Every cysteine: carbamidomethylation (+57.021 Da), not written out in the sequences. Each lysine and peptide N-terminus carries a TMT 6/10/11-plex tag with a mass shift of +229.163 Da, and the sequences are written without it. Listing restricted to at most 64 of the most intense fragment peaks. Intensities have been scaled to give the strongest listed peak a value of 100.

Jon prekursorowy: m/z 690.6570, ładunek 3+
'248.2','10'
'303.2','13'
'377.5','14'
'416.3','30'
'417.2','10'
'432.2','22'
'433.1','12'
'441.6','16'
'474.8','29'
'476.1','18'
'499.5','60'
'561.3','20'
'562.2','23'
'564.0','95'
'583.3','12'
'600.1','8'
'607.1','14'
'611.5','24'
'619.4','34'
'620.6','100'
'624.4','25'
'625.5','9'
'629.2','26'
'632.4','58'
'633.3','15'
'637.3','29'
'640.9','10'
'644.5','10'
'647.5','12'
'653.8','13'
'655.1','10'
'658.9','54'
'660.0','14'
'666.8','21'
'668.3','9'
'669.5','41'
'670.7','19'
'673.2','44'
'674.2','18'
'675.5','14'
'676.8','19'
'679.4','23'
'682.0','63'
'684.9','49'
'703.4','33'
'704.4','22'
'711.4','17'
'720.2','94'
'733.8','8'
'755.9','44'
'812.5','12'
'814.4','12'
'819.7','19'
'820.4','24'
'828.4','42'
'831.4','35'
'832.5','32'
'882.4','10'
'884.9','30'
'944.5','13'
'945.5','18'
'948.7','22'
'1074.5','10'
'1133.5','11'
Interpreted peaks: y2 +QR = 303.2 | y3 +E = 432.2 | y4 +E = 561.3 | y5 +A = 632.4 | y6 +A = 703.4 | y7 +Q = 831.4 | y8 +L = 944.5 | b2 +AD = 416.3 | b4 +AH = 624.4 | b7++ +EED = 499.5 | b8++ +E = 564.0 | b9++ +L = 620.6 | b11++ +QA = 720.2 | b15++ = 948.7 | y7-NH3 = 814.4 | b9-H2O++ = 611.5 | b10-H2O++ = 675.5 | b2 iso1 = 417.2 | b4 iso1 = 625.5 | y5 iso1 = 633.3
ID: ADAHEEDELQAAEEQR [firm]
Modifications: only the fixed ones
Theoretical neutral mass: 2068.9500 Da
Share of listed intensity explained: 42%
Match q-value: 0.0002
Protein match: Coiled-coil domain-containing protein 93 (Ccdc93, Q8R3S9)
Residues: 111-126
Species: Mus musculus
Observed mass: 2068.949 Da
Order not fixed by the main ion series: A1-D2, A3-H4, E5-D7

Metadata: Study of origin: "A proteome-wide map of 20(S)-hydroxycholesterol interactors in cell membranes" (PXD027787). The specimen is from Mus musculus. Sample details: strain: NIH3T3; material: cell lysate; extract: biotinylated 20(S)-hydroxycholesterol probe pulldown; method: TMT6plex labelling, real-time search. The proteins were cleaved with trypsin. The fragments were produced by CID. Low-resolution MS/MS; allow 0.5 m/z on fragment masses.